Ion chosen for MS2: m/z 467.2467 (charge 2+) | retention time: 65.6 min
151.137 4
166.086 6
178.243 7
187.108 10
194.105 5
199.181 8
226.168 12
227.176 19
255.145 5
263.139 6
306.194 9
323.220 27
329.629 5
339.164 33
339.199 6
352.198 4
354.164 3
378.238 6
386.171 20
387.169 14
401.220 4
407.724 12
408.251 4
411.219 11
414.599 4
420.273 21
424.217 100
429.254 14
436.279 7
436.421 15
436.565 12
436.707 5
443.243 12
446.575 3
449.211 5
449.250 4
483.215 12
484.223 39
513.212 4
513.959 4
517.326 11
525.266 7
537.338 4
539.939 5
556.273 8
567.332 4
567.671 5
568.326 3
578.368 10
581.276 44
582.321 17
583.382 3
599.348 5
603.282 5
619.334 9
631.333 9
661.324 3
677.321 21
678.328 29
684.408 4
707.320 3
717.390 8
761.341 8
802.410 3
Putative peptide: ILMANGAPF
Confidence: 90%
Theoretical neutral mass: 932.4790 Da; Matched intensity: 8%; Organism: Homo sapiens; Precursor neutral mass: 932.479 Da; Residues whose order the peaks leave open: M3-A4, N5-A7
Matched peaks:
mz,ion
166.086,y1
263.139,y2
707.320,y7
227.176,b2
429.254,b4
199.181,a2

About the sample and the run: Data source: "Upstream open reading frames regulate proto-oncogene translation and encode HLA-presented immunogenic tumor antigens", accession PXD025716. Sample: Homo sapiens. Conditions of this sample: material: CD34-enriched hematopoietic progenitor cells from mobilized blood; clinical group: benign (no hematological malignancy); extract: HLA class I peptides (W6/32 immunoaffinity); method: nano-LC-MS/MS, Orbitrap Fusion Lumos, CID, positive. Prep note: protease digestion skipped. The spectra were recorded with CID fragmentation.